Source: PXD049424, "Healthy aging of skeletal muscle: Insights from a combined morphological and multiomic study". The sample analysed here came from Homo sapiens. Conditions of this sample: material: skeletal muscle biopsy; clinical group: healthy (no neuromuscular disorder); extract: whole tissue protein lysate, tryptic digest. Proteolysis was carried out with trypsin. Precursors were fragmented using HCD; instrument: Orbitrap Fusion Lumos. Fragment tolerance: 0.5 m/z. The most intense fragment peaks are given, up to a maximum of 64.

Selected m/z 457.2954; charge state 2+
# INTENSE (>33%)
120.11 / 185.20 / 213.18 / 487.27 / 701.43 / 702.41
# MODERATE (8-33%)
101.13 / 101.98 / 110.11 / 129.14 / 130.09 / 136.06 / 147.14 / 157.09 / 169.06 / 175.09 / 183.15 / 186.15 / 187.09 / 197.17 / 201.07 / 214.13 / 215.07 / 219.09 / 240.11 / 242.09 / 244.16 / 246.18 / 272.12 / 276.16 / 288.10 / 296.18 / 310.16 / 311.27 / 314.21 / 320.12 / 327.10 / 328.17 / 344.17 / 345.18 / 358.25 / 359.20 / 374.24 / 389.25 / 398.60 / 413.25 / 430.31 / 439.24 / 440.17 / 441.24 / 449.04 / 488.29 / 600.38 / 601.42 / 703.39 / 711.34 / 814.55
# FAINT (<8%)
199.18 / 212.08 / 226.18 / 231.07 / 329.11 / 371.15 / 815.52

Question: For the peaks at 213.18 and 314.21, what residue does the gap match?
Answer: The gap equals 101.03 and corresponds to threonine (T), which has a residue mass of 101.05.

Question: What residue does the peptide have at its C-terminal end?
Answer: R, that is, arginine.

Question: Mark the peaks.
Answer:
mz,ion
175.09,y1
246.18,y2
374.24,y3
487.27,y4
244.16,y4^2
600.38,y5
701.43,y6
814.55,y7
213.18,b2
314.21,b3
157.09,y1-H2O
296.18,b3-H2O
185.20,a2
488.29,y4 isotope

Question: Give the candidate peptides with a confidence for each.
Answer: VLTLLQAR
Posterior probability: 0.99

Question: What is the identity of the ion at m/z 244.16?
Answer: That's y4^2 at m/z 244.16, in other words the last 4 residues (LQAR), charge 2+.

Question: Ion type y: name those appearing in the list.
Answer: y1, y2, y3, y4, y5, y6 and y7.

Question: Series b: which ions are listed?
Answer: b2 and b3.

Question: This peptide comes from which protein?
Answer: Myosin-7B (MYH7B, A7E2Y1), residues 833 to 840.